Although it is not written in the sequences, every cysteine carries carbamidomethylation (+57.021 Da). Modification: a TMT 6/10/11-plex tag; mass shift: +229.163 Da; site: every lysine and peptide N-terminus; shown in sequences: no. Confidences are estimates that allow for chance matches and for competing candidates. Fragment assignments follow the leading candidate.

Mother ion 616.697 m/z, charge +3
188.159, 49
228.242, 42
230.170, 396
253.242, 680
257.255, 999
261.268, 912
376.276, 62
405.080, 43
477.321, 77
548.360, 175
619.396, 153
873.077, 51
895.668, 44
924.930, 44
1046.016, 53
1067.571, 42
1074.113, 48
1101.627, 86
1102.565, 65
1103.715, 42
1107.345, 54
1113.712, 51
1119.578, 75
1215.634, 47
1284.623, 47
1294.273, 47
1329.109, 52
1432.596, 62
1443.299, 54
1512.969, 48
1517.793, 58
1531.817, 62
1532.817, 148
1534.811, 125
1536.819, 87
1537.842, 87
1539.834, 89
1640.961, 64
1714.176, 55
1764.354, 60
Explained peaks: 230.17 -> cleaved tag | 376.28 -> y1 | 477.32 -> y2 | 548.36 -> y3 | 619.40 -> y4 | 1101.63 -> b6 | 1102.57 -> y8-17 | 1119.58 -> y8
Peptide: AAKEENQAATK
Assignment confidence: 90%
Not ruled out: none found
Modified residues: only the fixed ones; Monoisotopic mass: 1847.0721 Da; Bond coverage: 6 of 10; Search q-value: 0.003; Neutral mass: 1847.069 Da; Stretches of unproven order: A1-K3, E4-N6

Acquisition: Species: Mytilus galloprovincialis. Digestion enzyme: trypsin. Mass spectrometer: LTQ Orbitrap Elite.